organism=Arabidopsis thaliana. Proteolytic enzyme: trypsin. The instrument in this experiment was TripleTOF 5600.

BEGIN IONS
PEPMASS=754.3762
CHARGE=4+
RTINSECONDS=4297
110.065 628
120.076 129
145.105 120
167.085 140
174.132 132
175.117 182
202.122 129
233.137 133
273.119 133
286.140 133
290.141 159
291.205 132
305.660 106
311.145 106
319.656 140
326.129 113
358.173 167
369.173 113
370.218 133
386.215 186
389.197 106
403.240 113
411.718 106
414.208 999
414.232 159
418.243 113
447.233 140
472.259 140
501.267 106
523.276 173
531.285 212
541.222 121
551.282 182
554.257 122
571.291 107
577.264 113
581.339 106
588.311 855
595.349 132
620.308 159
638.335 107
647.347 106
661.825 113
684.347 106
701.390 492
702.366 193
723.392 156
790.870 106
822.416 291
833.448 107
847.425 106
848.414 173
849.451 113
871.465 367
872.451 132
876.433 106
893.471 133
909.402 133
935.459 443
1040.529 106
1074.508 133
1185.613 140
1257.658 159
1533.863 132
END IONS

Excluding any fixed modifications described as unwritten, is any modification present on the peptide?
Yes, modified as follows: an iTRAQ 4-plex tag on the N-terminus and oxidation on M21.

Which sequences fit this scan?
1. [iTRAQ4plex]-GPDHSLAAFSGHMQLGDTLSM[Oxidation]LGQIDR (99%)

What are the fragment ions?
y1 175.117; y3^2 202.122; y2-NH3 273.119; y5-NH3^2 286.140; y2 290.141; b5^2 319.656; GHM internal 326.129; a3 386.215; b7^2 411.718; b3 414.208; b8^2 447.233; y4 531.285; y5-NH3 571.291; y5 588.311; y6 701.390; b14^2 790.870; b7 822.416; b15^2 847.425; y7 848.414; y8-CH4SO 871.465; b8 893.471; y8 935.459; b9 1040.529